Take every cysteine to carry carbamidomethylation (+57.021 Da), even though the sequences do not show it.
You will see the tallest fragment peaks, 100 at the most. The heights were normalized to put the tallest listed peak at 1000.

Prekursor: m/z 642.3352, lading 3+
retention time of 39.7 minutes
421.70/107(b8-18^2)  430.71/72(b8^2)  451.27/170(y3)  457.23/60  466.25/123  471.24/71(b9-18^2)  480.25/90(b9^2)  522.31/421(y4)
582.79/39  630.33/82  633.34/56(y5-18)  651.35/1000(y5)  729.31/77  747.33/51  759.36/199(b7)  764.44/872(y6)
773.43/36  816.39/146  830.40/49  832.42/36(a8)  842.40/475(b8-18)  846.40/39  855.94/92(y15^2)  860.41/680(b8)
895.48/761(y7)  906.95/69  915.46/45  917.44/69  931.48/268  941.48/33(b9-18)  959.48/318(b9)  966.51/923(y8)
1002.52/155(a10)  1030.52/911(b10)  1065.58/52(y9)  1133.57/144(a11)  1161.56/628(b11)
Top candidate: LTGRSDETVAMIEAYLR (0.99)
Chemical formula: C82H137N23O28S | Theoretical neutral mass: 1923.9724 Da | Explained intensity: 88% | Neutral mass: 1923.984 Da | Residues whose order the peaks leave open: L1-T2, G3-E7, Y15-R17

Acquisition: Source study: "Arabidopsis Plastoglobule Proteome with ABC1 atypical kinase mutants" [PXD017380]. The sample is from Arabidopsis thaliana. Sample details: strain: Col-0; time: 2.5 weeks growth; medium: soil, 16 hour photoperiod. Proteins were cut into peptides with trypsin. MS/MS acquired on Q Exactive.